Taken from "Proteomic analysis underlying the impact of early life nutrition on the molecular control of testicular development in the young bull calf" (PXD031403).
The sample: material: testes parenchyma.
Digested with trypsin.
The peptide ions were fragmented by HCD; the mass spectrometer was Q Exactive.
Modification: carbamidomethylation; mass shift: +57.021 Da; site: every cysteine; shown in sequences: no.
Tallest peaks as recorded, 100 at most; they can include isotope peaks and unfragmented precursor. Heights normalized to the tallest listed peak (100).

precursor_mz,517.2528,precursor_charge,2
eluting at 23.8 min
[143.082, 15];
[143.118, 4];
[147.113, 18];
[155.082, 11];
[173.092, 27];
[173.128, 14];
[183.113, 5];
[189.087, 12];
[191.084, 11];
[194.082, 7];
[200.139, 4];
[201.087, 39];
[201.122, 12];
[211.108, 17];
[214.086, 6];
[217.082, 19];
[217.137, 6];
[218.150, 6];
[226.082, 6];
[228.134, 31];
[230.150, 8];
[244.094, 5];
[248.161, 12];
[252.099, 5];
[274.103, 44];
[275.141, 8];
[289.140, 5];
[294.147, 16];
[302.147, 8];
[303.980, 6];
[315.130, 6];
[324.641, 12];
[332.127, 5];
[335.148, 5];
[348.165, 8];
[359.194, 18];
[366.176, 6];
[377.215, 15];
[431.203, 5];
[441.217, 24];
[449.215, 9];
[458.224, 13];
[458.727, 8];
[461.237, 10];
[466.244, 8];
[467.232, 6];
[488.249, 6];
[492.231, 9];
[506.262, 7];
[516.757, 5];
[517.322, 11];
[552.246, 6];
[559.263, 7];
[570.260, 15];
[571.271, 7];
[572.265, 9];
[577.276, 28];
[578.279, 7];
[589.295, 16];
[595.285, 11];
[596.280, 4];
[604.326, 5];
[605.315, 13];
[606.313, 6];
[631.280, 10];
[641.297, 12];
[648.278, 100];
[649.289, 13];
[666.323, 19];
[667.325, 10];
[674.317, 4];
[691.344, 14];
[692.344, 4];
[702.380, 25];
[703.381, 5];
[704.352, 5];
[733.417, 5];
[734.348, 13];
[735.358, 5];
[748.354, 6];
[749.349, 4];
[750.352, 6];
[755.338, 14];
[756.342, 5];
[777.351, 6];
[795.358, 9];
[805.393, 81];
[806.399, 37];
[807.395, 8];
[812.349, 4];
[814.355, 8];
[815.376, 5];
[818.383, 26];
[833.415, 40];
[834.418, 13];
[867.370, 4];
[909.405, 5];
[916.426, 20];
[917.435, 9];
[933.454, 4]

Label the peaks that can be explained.
147.11 -> y1, 218.15 -> y2, 461.24 -> y4, 589.30 -> y5, 702.38 -> y6, 833.42 -> y7, 201.09 -> b2, 332.13 -> b3, 200.14 -> y2-H2O, 201.12 -> y2-NH3, 572.27 -> y5-NH3, 173.09 -> a2, 703.38 -> y6 isotope, 834.42 -> y7 isotope

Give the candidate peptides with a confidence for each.
AEMLQNEAK
Est. probability: 99%
Probable co-eluting peptide: EVHTQAENAEFM[+15.9949]K, charge 3, m/z 517.24; its peaks: 294.15 -> y2, 366.18 -> b3, 441.22 -> y3, 570.26 -> y4, 595.29 -> b5, 641.30 -> y5, 666.32 -> b6, 755.34 -> y6, 795.36 -> b7, 909.41 -> b8